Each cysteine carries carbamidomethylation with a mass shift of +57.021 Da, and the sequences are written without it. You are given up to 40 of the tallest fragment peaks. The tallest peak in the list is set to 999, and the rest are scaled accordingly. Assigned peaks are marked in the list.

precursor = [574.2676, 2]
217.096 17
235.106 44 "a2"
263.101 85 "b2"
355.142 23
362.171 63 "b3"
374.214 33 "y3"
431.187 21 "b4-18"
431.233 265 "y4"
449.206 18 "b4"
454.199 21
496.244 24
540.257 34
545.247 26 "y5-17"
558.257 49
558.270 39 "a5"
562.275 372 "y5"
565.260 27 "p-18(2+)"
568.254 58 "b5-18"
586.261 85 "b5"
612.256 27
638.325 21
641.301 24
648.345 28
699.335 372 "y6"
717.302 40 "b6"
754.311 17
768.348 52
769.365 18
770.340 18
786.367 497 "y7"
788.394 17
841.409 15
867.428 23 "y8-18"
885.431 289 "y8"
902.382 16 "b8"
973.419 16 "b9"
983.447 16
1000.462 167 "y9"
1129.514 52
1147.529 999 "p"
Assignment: FDVSHMGQAR
Probability correct: 99%
Mods: none
Calculated monoisotopic mass: 1146.5240 Da
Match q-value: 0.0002
Neutral mass: 1146.521 Da
Specificity: one end was not made by the enzyme

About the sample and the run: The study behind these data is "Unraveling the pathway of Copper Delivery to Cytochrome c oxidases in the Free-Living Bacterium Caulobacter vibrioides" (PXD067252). In terms of species, the sample is from Caulobacter vibrioides NA1000. The sample: strain: NA1000; material: whole cells. The peptides come from proteins digested with trypsin. Instrument: timsTOF Pro.